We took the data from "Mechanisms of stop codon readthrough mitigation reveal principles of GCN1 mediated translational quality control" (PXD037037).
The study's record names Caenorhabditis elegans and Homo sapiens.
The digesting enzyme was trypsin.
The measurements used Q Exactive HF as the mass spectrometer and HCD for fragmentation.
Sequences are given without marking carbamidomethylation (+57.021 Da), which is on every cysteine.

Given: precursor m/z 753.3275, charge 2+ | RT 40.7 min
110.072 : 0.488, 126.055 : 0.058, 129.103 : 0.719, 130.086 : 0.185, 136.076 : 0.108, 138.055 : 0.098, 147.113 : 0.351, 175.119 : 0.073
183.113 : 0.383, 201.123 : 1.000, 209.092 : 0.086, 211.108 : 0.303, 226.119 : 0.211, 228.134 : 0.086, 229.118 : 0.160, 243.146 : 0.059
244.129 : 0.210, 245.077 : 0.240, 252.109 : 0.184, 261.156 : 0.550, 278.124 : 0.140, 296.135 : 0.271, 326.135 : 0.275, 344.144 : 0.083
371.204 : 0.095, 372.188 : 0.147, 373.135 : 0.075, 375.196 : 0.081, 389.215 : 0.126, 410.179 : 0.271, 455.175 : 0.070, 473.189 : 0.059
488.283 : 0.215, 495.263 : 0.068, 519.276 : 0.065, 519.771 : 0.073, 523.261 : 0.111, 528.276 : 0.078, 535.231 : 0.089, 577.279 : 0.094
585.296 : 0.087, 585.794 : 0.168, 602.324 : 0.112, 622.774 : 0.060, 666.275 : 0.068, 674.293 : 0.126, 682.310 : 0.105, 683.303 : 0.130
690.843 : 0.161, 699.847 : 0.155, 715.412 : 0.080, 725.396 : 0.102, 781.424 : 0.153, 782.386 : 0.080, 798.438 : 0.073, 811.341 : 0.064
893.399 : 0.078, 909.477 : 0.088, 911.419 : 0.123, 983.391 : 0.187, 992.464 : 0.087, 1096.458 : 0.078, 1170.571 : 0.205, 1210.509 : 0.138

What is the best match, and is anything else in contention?
SAHNIGDEFCNNK
Confidence: 99%
Close rivals: -

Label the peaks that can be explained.
imm(H) at 110.072, y1-H2O at 129.103, y1-NH3 at 130.086, y1 at 147.113, y2-H2O at 243.146, y2-NH3 at 244.129, y2 at 261.156, b3-H2O at 278.124, b3 at 296.135, y3 at 375.196, b4 at 410.179, y7-NH3++ at 455.175, b5 at 523.261, y4 at 535.231, y11++ at 674.293, y6 at 811.341, y8 at 983.391, y10 at 1210.509

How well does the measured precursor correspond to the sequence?
Error +2.6 ppm vs. calculated m/z 753.3255.

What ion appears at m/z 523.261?
The signal at m/z 523.261 is annotated b5: the first 5 residues (SAHNI), charge 1+.